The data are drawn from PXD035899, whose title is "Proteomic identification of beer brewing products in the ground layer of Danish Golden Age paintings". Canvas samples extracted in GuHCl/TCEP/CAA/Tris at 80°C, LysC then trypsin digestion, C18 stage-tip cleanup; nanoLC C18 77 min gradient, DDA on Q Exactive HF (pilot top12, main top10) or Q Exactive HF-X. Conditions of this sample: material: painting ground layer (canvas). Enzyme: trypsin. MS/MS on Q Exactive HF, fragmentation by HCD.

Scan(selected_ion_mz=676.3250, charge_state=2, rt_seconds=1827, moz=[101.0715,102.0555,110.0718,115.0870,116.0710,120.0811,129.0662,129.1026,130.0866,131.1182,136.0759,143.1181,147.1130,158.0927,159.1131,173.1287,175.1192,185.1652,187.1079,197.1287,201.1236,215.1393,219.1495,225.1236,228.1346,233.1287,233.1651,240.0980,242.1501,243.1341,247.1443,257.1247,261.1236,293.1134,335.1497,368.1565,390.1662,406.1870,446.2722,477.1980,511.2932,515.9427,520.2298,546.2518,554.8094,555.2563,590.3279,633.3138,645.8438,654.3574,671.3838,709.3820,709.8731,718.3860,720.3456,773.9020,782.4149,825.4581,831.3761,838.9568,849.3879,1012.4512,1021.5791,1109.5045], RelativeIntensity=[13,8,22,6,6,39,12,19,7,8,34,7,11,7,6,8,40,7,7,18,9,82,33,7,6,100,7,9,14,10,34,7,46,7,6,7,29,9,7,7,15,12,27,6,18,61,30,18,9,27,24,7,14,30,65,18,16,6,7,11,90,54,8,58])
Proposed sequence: EIPYESLNAC[Carbamidomethyl]R
Probability correct: 0.99
Modified residues: carbamidomethylation on C10 | Monoisotopic mass: 1350.6238 Da | Precursor error: +8.6 ppm | Share of listed intensity explained: 59% | Bond coverage: 9 of 10 | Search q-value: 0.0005 | Protein match: Bifunctional inhibitor/plant lipid transfer protein/seed storage helical domain-containing protein (CFC21_058462, A0A9R1KDG4) | Position in protein: 34-44 | Precursor neutral mass: 1350.635 Da
Peaks accounted for: 233.13 is int. PY-CO; 849.39 is y7; 215.14 is a2; 720.35 is y6; 555.26 is y9++; 1109.50 is y9; 1012.45 is y8; 261.12 is int. PY; 175.12 is y1; 136.08 is imm(Y); 390.17 is int. PYE; 520.23 is y4; 633.31 is y5; 243.13 is b2; 201.12 is int. SL; 406.19 is y3; 102.06 is a1; 173.13 is int. SL-CO; 225.12 is b2-H2O; 477.20 is int. PYES; 831.38 is y7-H2O; 293.11 is int. YE; 158.09 is y1-NH3; 335.15 is y2; 546.25 is y9-H2O++; 228.13 is int. LN